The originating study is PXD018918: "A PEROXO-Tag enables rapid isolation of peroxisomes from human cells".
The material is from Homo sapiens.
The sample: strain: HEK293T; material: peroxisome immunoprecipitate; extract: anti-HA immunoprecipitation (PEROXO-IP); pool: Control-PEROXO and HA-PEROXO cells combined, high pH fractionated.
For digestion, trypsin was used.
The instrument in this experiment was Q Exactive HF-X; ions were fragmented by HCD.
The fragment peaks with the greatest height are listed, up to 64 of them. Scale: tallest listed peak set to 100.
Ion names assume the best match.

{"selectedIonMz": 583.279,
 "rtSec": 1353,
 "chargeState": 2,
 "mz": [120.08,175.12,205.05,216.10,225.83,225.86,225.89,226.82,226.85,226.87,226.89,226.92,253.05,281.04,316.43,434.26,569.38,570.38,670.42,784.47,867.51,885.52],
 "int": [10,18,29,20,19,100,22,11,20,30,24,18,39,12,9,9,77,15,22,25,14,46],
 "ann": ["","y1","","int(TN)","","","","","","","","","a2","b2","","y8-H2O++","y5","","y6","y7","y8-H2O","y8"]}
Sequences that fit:
1. C[Methylthio]MTNTPVVVR (prob. 99%)
Modifications: methylthio (MMTS) blocking on C1
Cleavages seen: 5 of 9
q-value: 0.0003
Source protein: Pyrroline-5-carboxylate reductase 1, mitochondrial (PYCR1, P32322)
Order not fixed by the main ion series: C1-M2, P6-V9